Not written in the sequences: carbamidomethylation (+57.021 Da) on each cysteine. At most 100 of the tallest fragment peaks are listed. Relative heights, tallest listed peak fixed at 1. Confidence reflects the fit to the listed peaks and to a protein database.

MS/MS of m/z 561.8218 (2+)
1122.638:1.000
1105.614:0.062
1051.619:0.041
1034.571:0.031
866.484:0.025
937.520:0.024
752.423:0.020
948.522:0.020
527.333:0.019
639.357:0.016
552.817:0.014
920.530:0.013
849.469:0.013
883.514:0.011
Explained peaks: y_4 at 527.333, parent-H2O++ at 552.817, y_5-NH3 at 639.357, b_8 at 849.469, y_7-NH3 at 866.484, y_7 at 883.514, a_9 at 920.530, y_8-NH3 at 937.520, b_9 at 948.522, y_9-NH3 at 1034.571, y_9 at 1051.619, parent at 1122.638
Top candidate: APANLERPVR, probability 99%
Modified residues: none; Matched intensity: 94%; From protein: Abl interactor 2 (Abi2, P62484); Position in protein: 126-135; Taxon: Mus musculus; Precursor neutral mass: 1121.629 Da; Specificity: one end was not made by the enzyme; Stretches of unproven order: P2-A3, N4-E6, R7-P8

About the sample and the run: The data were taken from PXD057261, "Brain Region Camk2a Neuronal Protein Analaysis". Sample species: Mus musculus. Brain tissue sonicated in urea/SDS lysis buffer, lipid and nucleic acid removal, pre-clearing, enrichment of azide-labelled proteins on DBCO agarose beads, digestion, desalting; nanoElute C18 25 cm, 32 min gradient, timsTOF Pro DDA-PASEF. Recorded for this sample: extract: BONCAT-labelled protein enrichment (DBCO beads). The enzyme used for digestion was trypsin. Mass spectrometer: timsTOF Pro.